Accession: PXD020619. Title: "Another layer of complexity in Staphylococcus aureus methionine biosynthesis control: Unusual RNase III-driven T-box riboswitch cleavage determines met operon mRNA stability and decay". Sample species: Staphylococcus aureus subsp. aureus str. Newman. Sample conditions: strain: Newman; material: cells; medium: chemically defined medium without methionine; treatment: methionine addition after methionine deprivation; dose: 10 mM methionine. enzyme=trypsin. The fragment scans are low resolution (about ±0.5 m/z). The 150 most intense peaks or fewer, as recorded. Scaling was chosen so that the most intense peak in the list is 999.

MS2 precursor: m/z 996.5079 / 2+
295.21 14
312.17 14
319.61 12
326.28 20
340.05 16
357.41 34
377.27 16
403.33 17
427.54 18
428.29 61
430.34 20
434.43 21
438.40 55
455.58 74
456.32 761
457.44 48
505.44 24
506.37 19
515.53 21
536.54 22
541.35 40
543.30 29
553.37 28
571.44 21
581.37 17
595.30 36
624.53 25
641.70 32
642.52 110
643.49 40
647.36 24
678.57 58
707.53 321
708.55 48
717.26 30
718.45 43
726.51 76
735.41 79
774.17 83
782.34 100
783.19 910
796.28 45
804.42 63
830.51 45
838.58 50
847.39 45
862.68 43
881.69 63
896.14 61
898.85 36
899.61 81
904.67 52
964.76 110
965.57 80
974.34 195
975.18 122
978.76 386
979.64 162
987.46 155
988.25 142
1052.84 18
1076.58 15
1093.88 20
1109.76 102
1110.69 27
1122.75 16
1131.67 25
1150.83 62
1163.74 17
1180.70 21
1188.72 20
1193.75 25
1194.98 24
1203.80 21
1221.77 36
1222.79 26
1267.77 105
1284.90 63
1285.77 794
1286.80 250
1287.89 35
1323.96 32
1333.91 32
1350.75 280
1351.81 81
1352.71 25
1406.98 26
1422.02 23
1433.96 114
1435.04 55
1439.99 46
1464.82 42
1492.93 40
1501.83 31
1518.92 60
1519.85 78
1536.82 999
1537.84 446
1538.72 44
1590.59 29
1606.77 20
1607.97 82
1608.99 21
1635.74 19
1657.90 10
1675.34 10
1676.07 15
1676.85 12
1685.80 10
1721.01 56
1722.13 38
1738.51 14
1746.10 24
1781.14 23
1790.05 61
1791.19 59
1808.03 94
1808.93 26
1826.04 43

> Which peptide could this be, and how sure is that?
AINEIR(+10)PGMTGAEADAISR(+10) - 0.99

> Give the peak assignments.
428.29: b4 | 438.40: y4-H2O | 456.32: y4 | 457.44: y4 M+1 | 541.35: b5 | 553.37: y5-H2O | 571.44: y5 | 624.53: y6-H2O | 642.52: y6 | 707.53: b6 | 708.55: b6 M+1 | 726.51: y14^2 | 774.17: y15-H2O^2 | 783.19: y15^2 | 899.61: y9 | 987.46: prec-H2O^2 | 1131.67: y11 | 1150.83: b11 | 1193.75: a12 | 1203.80: b12-H2O | 1221.77: b12 | 1222.79: b12 M+1 | 1267.77: y13-H2O | 1285.77: y13 | 1286.80: y13 M+1 | 1350.75: b13 | 1351.81: b13 M+1 | 1518.92: b15-H2O | 1519.85: b15-NH3 | 1536.82: b15 | 1537.84: b15 M+1 | 1607.97: b16 | 1608.99: b16 M+1 | 1721.01: b17 | 1722.13: b17 M+1 | 1808.03: y17 or b18

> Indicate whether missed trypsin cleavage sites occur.
None were missed.

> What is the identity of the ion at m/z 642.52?
m/z 642.52 is due to y6, that is, the last 6 residues (ADAISR), charge 1+.

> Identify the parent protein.
Proline dipeptidase (NWMN_1434, A0A0H3KCW8), residues 250 to 268.